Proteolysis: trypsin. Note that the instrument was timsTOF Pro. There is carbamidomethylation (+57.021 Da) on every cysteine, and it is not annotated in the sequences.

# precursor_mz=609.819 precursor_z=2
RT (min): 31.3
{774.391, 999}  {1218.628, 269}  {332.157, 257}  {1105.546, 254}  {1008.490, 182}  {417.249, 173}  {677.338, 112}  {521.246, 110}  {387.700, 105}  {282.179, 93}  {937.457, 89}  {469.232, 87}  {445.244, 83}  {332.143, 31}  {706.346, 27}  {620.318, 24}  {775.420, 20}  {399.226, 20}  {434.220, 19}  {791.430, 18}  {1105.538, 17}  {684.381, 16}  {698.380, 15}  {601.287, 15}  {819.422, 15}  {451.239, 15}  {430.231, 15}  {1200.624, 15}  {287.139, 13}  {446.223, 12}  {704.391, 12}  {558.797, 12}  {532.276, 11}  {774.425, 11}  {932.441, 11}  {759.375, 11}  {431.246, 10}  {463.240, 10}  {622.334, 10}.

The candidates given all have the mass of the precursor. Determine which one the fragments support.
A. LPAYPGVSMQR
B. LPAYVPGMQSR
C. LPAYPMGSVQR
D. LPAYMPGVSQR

A; LPAYPGVSMQR. Series b and y, matched ions: 13 for A, 10 for B, 9 for C and 8 for D.

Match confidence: 0.99
Matched peaks:
mz,ion
774.391,y(7)
1218.628,parent
332.157,int. PAY
1105.546,y(10)
1008.490,y(9)
417.249,a(4)
677.338,y(6)
521.246,y(4)
387.700,y(7)²⁺
282.179,b(3)
937.457,y(8)
469.232,y(8)²⁺
445.244,b(4)
620.318,y(5)
434.220,y(3)
698.380,b(7)